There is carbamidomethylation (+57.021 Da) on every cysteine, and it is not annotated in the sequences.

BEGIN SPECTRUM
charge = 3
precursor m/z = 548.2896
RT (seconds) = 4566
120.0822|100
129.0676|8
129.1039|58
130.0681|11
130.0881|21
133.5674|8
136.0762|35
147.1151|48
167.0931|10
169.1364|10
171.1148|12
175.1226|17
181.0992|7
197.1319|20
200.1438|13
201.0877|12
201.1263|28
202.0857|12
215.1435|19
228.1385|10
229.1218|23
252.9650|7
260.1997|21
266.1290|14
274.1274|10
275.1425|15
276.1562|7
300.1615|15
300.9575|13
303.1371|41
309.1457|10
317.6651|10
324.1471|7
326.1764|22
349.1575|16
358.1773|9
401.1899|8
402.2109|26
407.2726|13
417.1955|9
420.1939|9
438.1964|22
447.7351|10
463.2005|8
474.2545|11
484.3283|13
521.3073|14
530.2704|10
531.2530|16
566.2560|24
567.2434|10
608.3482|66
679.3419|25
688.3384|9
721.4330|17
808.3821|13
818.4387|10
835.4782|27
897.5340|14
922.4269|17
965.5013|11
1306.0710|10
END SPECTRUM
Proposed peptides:
1) NWHQLENLSNFIK 99%
Modified residues: none
Molecular formula: C75H111N21O21
Theoretical neutral mass: 1641.8263 Da
Intensity explained: 54%
Measured neutral mass: 1641.847 Da
Fragment matches: 120.0822 immonium F, 608.3482 y5+, 129.1039 y1-H2O+, 147.1151 y1+, 201.1263 internal LS, 835.4782 y7+, 679.3419 b5+, 566.2560 b4+, 438.1964 b3+, 130.0881 y1-NH3+, 260.1997 y2+, 721.4330 y6+, 922.4269 b7+, 349.1575 internal SNF, 266.1290 internal HQ, 521.3073 y4+, 200.1438 internal NL-CO, 407.2726 y3+, 808.3821 b6+, 202.0857 internal SN, 474.2545 y8-NH3++, 228.1385 internal NL, 818.4387 y7-NH3+, 324.1471 internal WH

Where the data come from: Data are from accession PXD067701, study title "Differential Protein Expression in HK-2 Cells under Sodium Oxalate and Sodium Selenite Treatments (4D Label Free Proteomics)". The biological material was derived from Homo sapiens. Conditions of this sample: strain: HK-2; material: cells; treatment: sodium oxalate. Digestion of the proteins employed trypsin. The instrument was Q Exactive, and the fragmentation method was HCD.